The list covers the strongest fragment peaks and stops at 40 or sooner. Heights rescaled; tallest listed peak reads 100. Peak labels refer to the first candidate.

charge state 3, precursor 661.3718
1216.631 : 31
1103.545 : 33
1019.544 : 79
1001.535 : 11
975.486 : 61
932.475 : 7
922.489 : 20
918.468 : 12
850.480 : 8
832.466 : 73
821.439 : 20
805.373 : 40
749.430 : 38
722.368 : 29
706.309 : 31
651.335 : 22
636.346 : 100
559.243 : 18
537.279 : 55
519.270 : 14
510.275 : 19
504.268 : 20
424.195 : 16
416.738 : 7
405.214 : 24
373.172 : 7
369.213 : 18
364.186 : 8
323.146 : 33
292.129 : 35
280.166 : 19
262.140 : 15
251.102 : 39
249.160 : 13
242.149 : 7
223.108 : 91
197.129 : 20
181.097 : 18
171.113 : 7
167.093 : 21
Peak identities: 167.093 a1, 171.113 int(VA), 262.140 y2, 323.146 b2, 369.213 int(PTVA), 373.172 y3-18, 416.738 b7-18^2+, 424.195 b3, 504.268 y4, 510.275 y9^2+, 519.270 b4-18, 537.279 b4, 636.346 b5, 651.335 y5, 722.368 y6, 749.430 b6, 821.439 y7, 832.466 b7-18, 850.480 b7, 922.489 y8, 1001.535 y9-18, 1019.544 y9
Candidate peptides:
  (cam)-HQTLVLTLPTVAFLEDK, low, 55%
  H(cam)QTLVLTLPTVAFLEDK, very low, 20%
Localization is not certain.

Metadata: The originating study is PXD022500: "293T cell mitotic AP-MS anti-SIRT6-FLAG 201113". organism=Homo sapiens. Experimental condition: strain: HEK293T; material: cells; treatment: paclitaxel (mitotic arrest); time: mitosis; medium: DMEM with 10% fetal bovine serum; extract: anti-FLAG immunoprecipitation, in-gel digest. The digest was prepared with trypsin. The measurements used Q Exactive HF as the mass spectrometer and HCD for fragmentation.